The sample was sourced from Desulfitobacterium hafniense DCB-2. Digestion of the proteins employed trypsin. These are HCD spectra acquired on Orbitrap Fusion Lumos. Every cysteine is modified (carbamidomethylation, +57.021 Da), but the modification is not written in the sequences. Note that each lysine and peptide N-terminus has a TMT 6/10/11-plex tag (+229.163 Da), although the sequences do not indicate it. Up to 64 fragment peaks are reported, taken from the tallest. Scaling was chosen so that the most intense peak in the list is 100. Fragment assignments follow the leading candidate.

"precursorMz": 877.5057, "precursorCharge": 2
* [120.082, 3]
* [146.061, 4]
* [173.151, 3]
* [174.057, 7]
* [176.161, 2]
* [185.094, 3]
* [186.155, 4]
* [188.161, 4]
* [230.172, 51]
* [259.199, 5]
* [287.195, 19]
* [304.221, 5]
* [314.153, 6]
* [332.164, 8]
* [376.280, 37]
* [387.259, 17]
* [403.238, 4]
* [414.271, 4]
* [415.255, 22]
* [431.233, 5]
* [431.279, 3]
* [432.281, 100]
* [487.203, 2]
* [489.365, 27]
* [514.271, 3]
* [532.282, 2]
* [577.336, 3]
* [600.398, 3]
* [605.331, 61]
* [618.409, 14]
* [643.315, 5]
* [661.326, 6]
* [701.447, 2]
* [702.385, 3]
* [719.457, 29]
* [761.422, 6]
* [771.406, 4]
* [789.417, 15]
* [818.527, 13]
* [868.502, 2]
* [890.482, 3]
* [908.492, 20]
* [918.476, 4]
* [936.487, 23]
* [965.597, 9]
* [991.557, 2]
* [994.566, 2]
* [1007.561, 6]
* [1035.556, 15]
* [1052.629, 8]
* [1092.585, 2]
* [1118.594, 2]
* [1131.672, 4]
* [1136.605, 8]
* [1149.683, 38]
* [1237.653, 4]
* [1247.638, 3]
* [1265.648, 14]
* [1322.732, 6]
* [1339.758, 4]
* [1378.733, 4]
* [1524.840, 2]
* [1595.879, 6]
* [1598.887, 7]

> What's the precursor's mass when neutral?
Applying (m/z − 1.00728) × 2 yields 1752.997 Da.

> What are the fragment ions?
376.28,y1
489.37,y2
618.41,y3
719.46,y4
818.53,y5
965.60,y6
1052.63,y7
1149.68,y8
1339.76,y9
287.20,b1
415.26,b2
605.33,b3
702.39,b4
789.42,b5
936.49,b6
1035.56,b7
1136.61,b8
1265.65,b9
1378.73,b10
600.40,y3-H2O
701.45,y4-H2O
1131.67,y8-H2O
1322.73,y9-NH3
771.41,b5-H2O
918.48,b6-H2O
1118.59,b8-H2O
1247.64,b9-H2O
259.20,a1
387.26,a2
577.34,a3
761.42,a5
908.49,a6
1007.56,a7
1237.65,a9
868.50,p-H2O++
185.09,PS internal
314.15,PSF-H2O internal
332.16,PSF internal
431.23,PSFV internal
532.28,PSFVT internal
661.33,PSFVTE internal
120.08,imm. F
230.17,tag ion

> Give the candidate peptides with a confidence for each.
GQW[Trp->Kynurenin]PSFVTEIK
Match confidence: 0.90

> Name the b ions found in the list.
b1, b2, b3, b4, b5, b6, b7, b8, b9 and b10.

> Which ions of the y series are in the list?
y1, y2, y3, y4, y5, y6, y7, y8 and y9.

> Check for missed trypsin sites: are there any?
None were missed.